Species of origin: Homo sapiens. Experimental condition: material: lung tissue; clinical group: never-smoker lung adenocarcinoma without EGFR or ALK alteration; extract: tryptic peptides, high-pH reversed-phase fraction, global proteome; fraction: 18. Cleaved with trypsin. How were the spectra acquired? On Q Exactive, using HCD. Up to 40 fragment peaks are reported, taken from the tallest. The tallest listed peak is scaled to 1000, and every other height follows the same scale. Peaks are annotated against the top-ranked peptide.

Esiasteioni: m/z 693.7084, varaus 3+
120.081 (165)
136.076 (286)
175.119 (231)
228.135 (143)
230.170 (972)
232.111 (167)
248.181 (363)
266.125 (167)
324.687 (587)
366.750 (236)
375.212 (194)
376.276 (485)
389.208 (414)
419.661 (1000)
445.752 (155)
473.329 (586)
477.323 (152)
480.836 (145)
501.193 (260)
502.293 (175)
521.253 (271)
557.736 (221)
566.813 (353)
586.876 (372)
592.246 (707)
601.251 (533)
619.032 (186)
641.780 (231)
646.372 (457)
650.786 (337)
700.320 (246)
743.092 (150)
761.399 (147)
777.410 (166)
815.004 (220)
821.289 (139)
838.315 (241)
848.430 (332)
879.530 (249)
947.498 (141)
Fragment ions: immonium F (120.081); y1 (175.119); tag ion (230.170); b3^2 (324.687); b4^2 (389.208); b5^2 (445.752); b6^2 (502.293); b7^2 (566.813); y6 (646.372); y7 (761.399); b4 (777.410); y8 (848.430); y9 (947.498)
Putative IDs:
1. (tmt)-RFDEILEVSDGIMVAR, 99%
Mods: a TMT 6/10/11-plex tag on the N-terminus; Molecular formula: C88[13C]4H152N23[15N]O28S; Precursor error: +0.0 ppm; Intensity explained: 34%; Backbone bonds with an ion: 9 of 15; Protein: Pyruvate kinase PKLR (PKLR, P30613); Protein's organism: Homo sapiens; Neutral mass: 2078.103 Da; Order not shown by the fragments: R1-D3, G11-A15